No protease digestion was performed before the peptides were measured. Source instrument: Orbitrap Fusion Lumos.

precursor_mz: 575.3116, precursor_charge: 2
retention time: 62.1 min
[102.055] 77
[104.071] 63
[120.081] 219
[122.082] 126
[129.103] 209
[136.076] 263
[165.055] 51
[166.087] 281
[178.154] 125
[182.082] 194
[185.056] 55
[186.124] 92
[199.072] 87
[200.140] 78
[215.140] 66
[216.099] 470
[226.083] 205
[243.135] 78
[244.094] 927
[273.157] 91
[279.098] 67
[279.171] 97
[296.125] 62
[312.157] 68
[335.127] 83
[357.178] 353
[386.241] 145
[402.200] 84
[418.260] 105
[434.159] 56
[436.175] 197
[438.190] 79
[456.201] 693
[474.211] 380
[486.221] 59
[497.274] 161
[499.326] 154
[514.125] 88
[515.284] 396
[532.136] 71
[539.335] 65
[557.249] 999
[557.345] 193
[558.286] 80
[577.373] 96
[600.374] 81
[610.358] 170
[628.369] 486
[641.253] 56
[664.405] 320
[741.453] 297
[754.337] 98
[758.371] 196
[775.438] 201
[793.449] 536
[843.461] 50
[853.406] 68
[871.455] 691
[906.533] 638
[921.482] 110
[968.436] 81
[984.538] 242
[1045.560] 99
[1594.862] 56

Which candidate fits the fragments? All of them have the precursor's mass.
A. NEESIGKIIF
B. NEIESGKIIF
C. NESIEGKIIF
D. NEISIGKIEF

B, i.e. NEIESGKIIF.

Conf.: 99%
Peak annotations:
imm E	102.06
imm F	120.08
y(1)	166.09
internal GK	186.12
internal EI-CO	215.14
a(2)	216.10
b(2)-H2O	226.08
internal EI	243.14
b(2)	244.09
internal SGK	273.16
y(2)	279.17
b(3)	357.18
internal SGKI	386.24
internal ESGK	402.20
b(4)	486.22
y(5)	577.37
y(6)	664.41
b(7)	758.37
y(7)-H2O	775.44
y(7)	793.45
a(8)	843.46
b(8)	871.46
y(8)	906.53
b(9)	984.54